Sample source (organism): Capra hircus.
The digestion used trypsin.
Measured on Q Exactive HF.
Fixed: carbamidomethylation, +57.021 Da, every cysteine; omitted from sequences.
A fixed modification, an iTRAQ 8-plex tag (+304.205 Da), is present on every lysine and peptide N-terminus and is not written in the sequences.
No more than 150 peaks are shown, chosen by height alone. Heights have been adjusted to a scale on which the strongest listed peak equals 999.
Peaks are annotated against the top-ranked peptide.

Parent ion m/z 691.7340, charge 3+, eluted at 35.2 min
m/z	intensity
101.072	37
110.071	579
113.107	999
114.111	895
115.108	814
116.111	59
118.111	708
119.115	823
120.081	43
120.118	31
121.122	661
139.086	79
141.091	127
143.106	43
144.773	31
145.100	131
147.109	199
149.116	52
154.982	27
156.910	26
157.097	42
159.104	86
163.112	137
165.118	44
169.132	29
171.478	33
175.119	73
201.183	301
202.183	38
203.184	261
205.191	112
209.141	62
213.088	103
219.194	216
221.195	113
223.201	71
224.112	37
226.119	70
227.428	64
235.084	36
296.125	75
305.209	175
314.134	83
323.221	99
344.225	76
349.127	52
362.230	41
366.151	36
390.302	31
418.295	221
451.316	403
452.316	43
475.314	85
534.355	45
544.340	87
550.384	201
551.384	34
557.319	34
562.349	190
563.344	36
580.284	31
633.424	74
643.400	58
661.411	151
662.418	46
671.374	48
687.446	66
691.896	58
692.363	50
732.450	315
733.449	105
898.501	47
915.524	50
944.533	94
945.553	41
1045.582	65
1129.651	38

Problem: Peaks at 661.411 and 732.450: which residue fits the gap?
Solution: Between the peaks lies a gap of 71.039, matching alanine (A), for which the residue mass is 71.037.

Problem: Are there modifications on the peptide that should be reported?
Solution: Negative.

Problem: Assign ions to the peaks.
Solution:
451.316: y1+ +K
550.384: y2+ +V
687.446: y3+ +H
344.225: y3++
915.524: y5+ +NN
1129.651: y7+ +TI
671.374: y9++ +PD
418.295: b1+ +I
475.314: b2+ +G
562.349: b3+ +S
661.411: b4+ +V
732.450: b5+ +A
944.533: b7+ +PD
1045.582: b8+ +T
898.501: y5-NH3+
544.340: b3-H2O+
643.400: b4-H2O+
390.302: a1+
534.355: a3+
633.424: a4+
213.088: int(PD)
296.125: int(PDT-H2O)
314.134: int(PDT)
366.151: int(NNH)
110.071: imm H
305.209: intact tag
113.107: reporter
114.111: reporter
115.108: reporter
116.111: reporter
118.111: reporter
119.115: reporter
120.118: reporter
121.122: reporter
452.316: y1+ isotope
551.384: y2+ isotope
662.418: b4+ isotope
733.449: b5+ isotope

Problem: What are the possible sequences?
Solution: IGSVAPDTINNHVK
Estimated confidence: 99%